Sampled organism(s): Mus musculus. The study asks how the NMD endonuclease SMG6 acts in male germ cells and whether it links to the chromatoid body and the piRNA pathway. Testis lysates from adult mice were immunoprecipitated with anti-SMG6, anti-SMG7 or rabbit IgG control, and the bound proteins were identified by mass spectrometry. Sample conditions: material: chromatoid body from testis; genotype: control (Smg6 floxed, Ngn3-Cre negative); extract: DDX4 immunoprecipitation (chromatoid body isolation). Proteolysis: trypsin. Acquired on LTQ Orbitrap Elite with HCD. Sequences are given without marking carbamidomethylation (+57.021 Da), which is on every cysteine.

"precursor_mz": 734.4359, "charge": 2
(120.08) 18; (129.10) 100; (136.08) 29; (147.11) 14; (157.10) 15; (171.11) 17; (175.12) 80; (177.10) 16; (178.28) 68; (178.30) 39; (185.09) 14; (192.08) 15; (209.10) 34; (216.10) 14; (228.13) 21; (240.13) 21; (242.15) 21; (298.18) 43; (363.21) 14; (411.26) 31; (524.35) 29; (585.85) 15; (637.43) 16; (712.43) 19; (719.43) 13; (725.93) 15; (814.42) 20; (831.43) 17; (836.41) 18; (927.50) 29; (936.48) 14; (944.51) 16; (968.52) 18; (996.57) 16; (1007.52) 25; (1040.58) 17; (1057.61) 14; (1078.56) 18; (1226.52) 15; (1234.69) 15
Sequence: SPILLINTSTPRR
Posterior probability: 99%
PTMs: none
Elemental formula: C64H114N20O19
Monoisotopic mass: 1466.8569 Da
Intensity explained: 33%
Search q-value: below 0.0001
Species: Mus musculus
Precursor neutral mass: 1466.857 Da
Residues the ladder does not order: S1-P2, N7-R12
Assignments:
157.10,a2
175.12,y1
185.09,b2
298.18,b3
411.26,b4
524.35,b5
585.85,y10^2
637.43,b6
725.93,parent-17^2
814.42,y7-17
927.50,y8-17
1057.61,y9